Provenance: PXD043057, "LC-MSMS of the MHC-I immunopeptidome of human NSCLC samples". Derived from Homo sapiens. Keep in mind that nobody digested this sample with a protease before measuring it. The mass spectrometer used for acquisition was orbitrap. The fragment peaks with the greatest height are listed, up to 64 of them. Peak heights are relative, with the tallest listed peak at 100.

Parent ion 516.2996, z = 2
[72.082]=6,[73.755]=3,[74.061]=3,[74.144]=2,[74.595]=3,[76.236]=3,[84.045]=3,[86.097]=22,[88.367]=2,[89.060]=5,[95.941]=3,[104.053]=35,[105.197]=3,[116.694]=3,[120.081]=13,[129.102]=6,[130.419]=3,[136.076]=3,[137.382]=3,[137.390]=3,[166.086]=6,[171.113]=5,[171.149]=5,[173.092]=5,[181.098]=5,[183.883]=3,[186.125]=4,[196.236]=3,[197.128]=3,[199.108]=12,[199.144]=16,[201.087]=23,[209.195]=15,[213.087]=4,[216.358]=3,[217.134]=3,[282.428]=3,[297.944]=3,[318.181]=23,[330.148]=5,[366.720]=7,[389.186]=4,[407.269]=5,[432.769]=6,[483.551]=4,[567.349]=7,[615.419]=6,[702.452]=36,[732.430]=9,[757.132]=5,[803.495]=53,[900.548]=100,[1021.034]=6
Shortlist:
1. MPTSTILRL: good, 95%
PTMs: none; Chemical formula: C45H82N12O13S; Monoisotopic mass: 1030.5845 Da; Precursor mass error: +0.1 ppm; Share of listed intensity explained: 54%; Backbone bonds with an ion: 4 of 8; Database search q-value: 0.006; From protein: E3 ubiquitin-protein ligase HUWE1 (HUWE1, Q7Z6Z7); Position in protein: 2066-2074; Organism: Homo sapiens; Residues the ladder does not order: T5-L9
Fragment annotation: y8 at 900.548, y7 at 803.495, y6 at 702.452, M immonium at 104.053, L/I immonium at 86.097, int(PT) at 199.108, y5 at 615.419, int(PT-H2O) at 181.098, b3 at 330.148, int(PT-CO) at 171.113, T immonium at 74.061